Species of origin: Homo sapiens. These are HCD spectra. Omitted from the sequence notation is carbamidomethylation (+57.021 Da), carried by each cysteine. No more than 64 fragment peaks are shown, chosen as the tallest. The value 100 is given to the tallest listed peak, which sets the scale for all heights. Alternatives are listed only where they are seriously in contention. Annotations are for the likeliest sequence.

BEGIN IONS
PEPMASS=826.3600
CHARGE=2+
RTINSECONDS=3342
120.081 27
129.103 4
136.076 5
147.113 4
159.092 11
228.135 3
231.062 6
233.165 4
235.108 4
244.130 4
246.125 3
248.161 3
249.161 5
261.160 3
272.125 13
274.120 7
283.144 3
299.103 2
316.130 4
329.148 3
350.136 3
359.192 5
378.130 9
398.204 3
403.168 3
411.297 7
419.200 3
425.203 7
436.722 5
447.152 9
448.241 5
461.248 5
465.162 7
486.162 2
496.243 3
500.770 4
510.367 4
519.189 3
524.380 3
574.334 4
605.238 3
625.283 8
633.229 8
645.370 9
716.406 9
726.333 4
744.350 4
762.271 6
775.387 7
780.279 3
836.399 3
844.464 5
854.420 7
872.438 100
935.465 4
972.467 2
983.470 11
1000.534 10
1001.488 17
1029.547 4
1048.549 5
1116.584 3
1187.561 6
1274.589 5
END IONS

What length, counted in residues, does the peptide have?
Residues: 14.

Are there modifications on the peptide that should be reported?
Negative.

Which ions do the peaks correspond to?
[(120.081, "Imm-F"), (129.103, "y1-H2O"), (147.113, "y1"), (159.092, "Imm-W"), (231.062, "b2"), (235.108, "FS internal"), (246.125, "SW-CO internal"), (248.161, "y2"), (274.120, "SW internal"), (316.130, "WE internal"), (350.136, "a3"), (359.192, "y3-H2O"), (378.130, "b3"), (425.203, "EPPT internal"), (436.722, "y8++"), (447.152, "b4-H2O"), (448.241, "y4"), (465.162, "b4"), (496.243, "PPTEA internal"), (625.283, "PPTEAE internal"), (633.229, "b5-H2O"), (762.271, "b6-H2O"), (775.387, "y7"), (780.279, "b6"), (854.420, "y8-H2O"), (872.438, "y8"), (983.470, "y9-H2O"), (1001.488, "y9"), (1187.561, "y10"), (1274.589, "y11")]

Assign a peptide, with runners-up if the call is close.
DDFSWEPPTEAETK
Estimated confidence: 99%

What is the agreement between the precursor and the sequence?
+0.3 ppm, based on a calculated m/z of 826.3597.

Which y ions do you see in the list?
y1, y2, y4, y7, y8, y9, y10 and y11.

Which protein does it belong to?
Protein ZNRD2 (ZNRD2, O60232), residues 9 to 22.

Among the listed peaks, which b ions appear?
b2, b3, b4 and b6.